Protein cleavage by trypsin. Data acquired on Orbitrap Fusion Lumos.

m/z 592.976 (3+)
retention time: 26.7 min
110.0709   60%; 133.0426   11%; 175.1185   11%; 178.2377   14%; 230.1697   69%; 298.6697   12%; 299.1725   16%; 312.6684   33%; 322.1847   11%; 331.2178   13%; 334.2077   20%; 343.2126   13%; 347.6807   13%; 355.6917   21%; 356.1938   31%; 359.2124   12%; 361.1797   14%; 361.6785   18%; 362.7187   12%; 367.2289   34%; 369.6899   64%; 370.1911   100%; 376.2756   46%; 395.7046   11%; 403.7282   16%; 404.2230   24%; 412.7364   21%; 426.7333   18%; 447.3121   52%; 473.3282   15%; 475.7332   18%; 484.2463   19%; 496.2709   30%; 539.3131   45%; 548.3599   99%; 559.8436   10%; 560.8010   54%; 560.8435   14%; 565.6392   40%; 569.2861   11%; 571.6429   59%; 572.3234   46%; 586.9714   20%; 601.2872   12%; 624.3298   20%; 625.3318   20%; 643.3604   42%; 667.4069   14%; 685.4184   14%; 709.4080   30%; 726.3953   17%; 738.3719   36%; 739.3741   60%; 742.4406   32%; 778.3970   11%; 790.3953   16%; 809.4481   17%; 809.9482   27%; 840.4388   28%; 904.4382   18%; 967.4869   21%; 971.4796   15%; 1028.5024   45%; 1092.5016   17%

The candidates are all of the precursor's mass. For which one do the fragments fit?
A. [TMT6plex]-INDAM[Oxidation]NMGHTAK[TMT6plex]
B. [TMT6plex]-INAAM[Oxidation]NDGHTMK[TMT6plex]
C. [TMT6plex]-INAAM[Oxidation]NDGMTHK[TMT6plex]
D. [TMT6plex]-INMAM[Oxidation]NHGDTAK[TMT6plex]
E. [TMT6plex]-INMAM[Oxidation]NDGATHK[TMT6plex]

Answer: A ([TMT6plex]-INDAM[Oxidation]NMGHTAK[TMT6plex]).

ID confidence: firm
Peak assignments: 548.3599 y3, 230.1697 tag ion, 110.0709 imm(H), 571.6429 p-CH4SO+++, 447.3121 y2, 376.2756 y1, 572.3234 b3, 1028.5024 b8-CH4SO, 643.3604 b4, 742.4406 y5, 840.4388 b6-CH4SO, 586.9714 p-H2O+++, 334.2077 y4-H2O++, 904.4382 b6, 726.3953 b5-CH4SO, 1092.5016 b8, 790.3953 b5, 971.4796 b7-CH4SO, 685.4184 y4, 667.4069 y4-H2O, 343.2126 y4++, 362.7187 y5-H2O++